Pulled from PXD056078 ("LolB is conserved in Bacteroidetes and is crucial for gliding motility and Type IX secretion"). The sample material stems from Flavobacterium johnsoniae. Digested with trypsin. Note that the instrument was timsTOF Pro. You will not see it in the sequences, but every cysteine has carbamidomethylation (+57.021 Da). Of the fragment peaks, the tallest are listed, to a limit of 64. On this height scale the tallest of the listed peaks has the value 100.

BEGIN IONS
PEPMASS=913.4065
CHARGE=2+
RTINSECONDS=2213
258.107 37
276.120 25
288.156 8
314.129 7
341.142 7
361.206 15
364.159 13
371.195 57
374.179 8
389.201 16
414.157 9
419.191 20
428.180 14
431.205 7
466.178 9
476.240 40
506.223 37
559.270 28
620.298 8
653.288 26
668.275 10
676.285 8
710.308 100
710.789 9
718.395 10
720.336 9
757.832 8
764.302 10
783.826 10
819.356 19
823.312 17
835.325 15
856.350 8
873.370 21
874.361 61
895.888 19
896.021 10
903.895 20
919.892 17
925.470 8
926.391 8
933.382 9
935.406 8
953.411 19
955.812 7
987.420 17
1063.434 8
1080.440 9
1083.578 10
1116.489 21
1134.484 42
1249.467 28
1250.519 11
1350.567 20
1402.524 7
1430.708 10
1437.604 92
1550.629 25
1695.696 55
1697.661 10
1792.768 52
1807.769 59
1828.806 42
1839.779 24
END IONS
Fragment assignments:
419.191: y3
506.223: y4
653.288: y5
710.308: y6
873.370: y7
987.420: y8
1134.484: y9
1350.567: y11
1437.604: y12
819.356: y14^2
276.120: b3
389.201: b4
476.240: b5
953.411: b9
1116.489: b10
856.350: y7-NH3
710.789: y12-NH3^2
258.107: b3-H2O
371.195: b4-H2O
559.270: b6-H2O
935.406: b9-H2O
288.156: int. SIS
ID: STSISTDFNYGFSDER [0.90]
Modified residues: none
Calculated mass: 1824.7802 Da
Mass error: +10.0 ppm
Species: Flavobacterium johnsoniae
Observed mass: 1824.798 Da
Order not shown by the fragments: S1-T2, T6-D7, D14-R16